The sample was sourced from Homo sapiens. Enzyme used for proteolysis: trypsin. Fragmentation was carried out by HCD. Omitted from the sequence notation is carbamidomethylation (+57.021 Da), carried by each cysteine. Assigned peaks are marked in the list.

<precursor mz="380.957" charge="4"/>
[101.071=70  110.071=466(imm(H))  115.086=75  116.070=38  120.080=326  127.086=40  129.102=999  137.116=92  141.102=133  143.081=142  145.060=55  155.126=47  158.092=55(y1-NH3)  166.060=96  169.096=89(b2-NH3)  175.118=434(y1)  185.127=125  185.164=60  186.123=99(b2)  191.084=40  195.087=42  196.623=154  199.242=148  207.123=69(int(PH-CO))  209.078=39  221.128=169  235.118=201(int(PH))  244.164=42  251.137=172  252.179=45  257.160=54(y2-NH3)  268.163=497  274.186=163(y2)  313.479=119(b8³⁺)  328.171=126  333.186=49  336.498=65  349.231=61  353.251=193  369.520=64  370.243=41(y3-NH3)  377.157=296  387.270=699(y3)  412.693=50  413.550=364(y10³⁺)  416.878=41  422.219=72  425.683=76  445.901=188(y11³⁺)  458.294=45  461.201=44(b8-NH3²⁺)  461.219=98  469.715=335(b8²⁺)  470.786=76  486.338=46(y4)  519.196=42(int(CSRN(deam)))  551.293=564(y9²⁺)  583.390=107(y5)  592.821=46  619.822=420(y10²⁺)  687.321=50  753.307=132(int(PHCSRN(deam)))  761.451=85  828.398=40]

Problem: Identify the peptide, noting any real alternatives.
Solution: GKPHCSRN(deam)PVLVR, firm, 99%

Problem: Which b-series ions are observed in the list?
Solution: b2 and b8.